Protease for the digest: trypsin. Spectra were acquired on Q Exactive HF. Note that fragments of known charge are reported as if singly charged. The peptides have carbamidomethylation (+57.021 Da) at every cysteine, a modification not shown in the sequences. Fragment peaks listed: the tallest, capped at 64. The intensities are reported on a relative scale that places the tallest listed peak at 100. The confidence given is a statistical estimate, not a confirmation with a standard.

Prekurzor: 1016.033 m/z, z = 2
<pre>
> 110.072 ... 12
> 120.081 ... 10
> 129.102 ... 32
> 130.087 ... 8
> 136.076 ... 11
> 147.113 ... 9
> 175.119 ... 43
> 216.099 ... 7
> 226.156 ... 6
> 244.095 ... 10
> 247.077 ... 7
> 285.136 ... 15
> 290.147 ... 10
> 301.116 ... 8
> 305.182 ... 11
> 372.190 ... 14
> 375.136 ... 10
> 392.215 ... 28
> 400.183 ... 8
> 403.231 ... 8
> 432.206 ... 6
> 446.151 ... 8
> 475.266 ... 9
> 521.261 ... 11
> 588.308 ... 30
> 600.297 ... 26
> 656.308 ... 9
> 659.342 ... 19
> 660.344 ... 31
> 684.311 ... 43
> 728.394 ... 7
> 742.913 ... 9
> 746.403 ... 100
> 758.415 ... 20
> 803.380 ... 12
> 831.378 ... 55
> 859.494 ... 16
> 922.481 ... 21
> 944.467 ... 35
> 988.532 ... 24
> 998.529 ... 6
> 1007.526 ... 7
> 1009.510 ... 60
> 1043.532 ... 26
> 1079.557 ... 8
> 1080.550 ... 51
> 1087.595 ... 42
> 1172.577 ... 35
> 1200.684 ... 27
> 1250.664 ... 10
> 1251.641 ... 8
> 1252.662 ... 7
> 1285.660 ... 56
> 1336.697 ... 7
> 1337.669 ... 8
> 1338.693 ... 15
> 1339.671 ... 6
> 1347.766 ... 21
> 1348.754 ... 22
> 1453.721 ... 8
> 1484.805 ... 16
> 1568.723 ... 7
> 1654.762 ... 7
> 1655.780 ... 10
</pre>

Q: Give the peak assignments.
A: 110.072 imm(H); 120.081 imm(F); 129.102 y1-H2O; 130.087 y1-NH3; 147.113 y1; 216.099 a3; 226.156 internal PK; 244.095 b3; 285.136 internal FH; 301.116 b4; 305.182 y3; 372.190 a5; 392.215 y4; 400.183 b5; 432.206 internal FHF; 521.261 y5; 600.297 internal PKESSA; 684.311 b7; 728.394 y7-H2O; 742.913 y13^2+; 746.403 y7; 803.380 a8; 831.378 b8; 859.494 y8; 944.467 b9; 988.532 y9; 1007.526 prec-NH3^2+; 1043.532 b10; 1087.595 y10; 1172.577 b11; 1200.684 y11; 1285.660 b12; 1347.766 y12; 1484.805 y13

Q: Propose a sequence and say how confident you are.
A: AGDGVFHFIVEIPKESSAK
Probability correct: 99%

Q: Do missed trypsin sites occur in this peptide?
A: Yes, 1: after K14.

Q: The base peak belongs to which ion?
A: The peak at m/z 746.403 comes from y7, that is, the last 7 residues (PKESSAK), charge 1+.

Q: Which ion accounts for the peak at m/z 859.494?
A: The peak at m/z 859.494 is y8: the last 8 residues (IPKESSAK), charge 1+.